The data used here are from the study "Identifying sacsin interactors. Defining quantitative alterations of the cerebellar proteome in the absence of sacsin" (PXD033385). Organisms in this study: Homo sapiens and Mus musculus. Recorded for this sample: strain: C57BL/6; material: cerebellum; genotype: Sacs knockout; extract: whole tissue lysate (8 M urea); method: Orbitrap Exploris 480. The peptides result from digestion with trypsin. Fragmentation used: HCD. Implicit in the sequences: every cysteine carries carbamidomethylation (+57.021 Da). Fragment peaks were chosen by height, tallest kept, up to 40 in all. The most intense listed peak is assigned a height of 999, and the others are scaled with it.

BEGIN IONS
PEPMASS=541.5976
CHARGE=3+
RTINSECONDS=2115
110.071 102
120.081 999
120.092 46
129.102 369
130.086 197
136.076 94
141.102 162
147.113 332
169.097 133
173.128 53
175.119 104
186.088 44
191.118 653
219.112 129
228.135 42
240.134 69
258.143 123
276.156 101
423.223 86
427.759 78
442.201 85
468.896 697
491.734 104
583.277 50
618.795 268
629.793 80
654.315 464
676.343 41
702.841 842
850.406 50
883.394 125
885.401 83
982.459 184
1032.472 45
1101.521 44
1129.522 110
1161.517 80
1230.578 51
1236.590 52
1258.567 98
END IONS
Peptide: AFPAANERDEVFEK, very strong, 99%
Mods: none | Chemical formula: C72H107N19O24 | Error: -1.6 ppm | Explained intensity: 77% | Observed mass: 1621.771 Da
Fragment matches:
mz,ion
147.113,y_1
276.156,y_2
423.223,y_3
583.277,y_9(2+)
1236.590,y_10
618.795,y_10(2+)
654.315,y_11(2+)
702.841,y_12(2+)
468.896,y_12(3+)
219.112,b_2
129.102,y_1-18
130.086,y_1-17
258.143,y_2-18
191.118,a_2
141.102,int(PA-28)
169.097,int(PA)
186.088,int(AN)
240.134,int(PAA)
120.081,imm(F)